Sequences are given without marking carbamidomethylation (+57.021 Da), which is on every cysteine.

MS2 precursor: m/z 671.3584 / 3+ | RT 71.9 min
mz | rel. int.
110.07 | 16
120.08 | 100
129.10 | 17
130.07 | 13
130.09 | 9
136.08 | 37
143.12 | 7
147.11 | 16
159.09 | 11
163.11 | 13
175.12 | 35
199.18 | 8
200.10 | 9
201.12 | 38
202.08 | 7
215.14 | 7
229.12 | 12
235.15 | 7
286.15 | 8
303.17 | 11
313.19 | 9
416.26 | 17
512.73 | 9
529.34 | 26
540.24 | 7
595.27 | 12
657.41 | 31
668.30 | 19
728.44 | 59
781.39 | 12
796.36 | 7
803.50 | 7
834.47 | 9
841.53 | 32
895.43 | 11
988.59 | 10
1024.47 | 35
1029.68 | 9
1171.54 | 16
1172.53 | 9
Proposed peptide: DLSSHQLNEFLAQLLQR
Probability: 99%
Molecular formula: C88H142N26O28
Theoretical neutral mass: 2011.0487 Da
Precursor error: +2.3 ppm
Share of listed intensity explained: 72%
Cleavages seen: 13 of 16
Protein: Leukotriene A(4) hydrolase (LTA4H, G1SP54)
Protein's organism: Oryctolagus cuniculus
Identified fragments: imm(H) at 110.07, imm(F) at 120.08, y1 at 175.12, AQ internal at 200.10, a2 at 201.12, b2 at 229.12, y2-NH3 at 286.15, y2 at 303.17, LAQ internal at 313.19, y3 at 416.26, b9++ at 512.73, y4 at 529.34, b5 at 540.24, y5 at 657.41, b6 at 668.30, y6 at 728.44, b7 at 781.39, y7 at 841.53, b8 at 895.43, y8 at 988.59, b9 at 1024.47, b10 at 1171.54

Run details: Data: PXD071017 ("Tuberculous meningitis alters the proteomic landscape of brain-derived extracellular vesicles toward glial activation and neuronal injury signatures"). The biological material was derived from Oryctolagus cuniculus. Conditions of this sample: material: brain-derived extracellular vesicles. The enzyme used for digestion was trypsin. Acquisition instrument: Orbitrap Exploris 240.